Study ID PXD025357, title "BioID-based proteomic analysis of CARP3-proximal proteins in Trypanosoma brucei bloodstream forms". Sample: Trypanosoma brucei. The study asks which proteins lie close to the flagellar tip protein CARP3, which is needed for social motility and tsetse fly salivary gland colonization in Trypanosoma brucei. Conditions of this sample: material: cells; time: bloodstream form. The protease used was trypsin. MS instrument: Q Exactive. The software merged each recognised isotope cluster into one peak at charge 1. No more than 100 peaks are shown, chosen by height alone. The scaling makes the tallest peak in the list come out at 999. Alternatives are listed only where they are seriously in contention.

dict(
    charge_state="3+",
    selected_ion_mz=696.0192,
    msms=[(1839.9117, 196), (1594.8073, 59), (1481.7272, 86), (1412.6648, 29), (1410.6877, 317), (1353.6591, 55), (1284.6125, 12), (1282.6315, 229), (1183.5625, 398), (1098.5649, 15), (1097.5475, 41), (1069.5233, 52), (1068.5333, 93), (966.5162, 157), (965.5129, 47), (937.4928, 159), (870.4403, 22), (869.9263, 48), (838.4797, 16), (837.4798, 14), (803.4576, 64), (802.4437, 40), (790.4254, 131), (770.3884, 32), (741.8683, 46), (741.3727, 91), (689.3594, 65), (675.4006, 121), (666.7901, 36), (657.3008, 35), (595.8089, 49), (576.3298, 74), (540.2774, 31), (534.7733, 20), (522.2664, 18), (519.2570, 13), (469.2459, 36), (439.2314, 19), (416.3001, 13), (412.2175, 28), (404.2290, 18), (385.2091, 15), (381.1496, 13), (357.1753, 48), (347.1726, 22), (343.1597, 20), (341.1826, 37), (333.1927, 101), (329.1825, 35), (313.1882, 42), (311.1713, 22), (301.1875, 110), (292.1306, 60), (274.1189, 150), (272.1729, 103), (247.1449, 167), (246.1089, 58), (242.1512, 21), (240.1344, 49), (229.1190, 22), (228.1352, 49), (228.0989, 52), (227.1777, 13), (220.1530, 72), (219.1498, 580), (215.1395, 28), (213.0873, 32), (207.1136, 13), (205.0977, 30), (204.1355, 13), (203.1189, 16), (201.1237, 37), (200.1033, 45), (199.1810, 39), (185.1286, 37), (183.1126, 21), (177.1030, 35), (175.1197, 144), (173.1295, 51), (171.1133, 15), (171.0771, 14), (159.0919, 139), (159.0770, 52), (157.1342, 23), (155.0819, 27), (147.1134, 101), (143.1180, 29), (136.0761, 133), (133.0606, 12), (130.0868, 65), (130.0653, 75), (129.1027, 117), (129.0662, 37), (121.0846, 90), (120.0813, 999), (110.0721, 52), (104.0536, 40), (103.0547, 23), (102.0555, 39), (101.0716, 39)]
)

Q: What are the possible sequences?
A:
1. FVTGSLAGAVDMFDVC(cam)LKR (prob. 99%)

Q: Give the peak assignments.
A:
- internal AG-CO, 101.0716
- M immonium, 104.0536
- F immonium, 120.0813
- F immonium isotope, 121.0846
- internal AG, 129.0662
- internal AV-CO, 143.1180
- internal LA-CO, 157.1342
- internal TG, 159.0770
- internal AV, 171.1133
- internal VT-CO, 173.1295
- y1, 175.1197
- internal VT-H2O, 183.1126
- internal LA, 185.1286
- internal AGA, 200.1033
- internal VT, 201.1237
- a2, 219.1498
- a2 isotope, 220.1530
- internal TGS-H2O, 228.0989
- internal GAV, 228.1352
- internal LAG, 242.1512
- internal TGS, 246.1089
- b2, 247.1449
- internal LAGA, 313.1882
- internal GSLA, 329.1825
- internal GAVD, 343.1597
- y3, 416.3001
- y7++, 469.2459
- y8++, 534.7733
- y4, 576.3298
- y5, 675.4006
- y13++, 741.3727
- y13++ isotope, 741.8683
- y6, 790.4254
- y16++, 869.9263
- y7, 937.4928
- y8, 1068.5333
- y9, 1183.5625
- y10, 1282.6315
- y11, 1353.6591
- y12, 1410.6877
- y13, 1481.7272
- y14, 1594.8073
- y17, 1839.9117

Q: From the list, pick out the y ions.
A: y1, y3, y4, y5, y6, y7, y8, y9, y10, y11, y12, y13, y14, y16 and y17.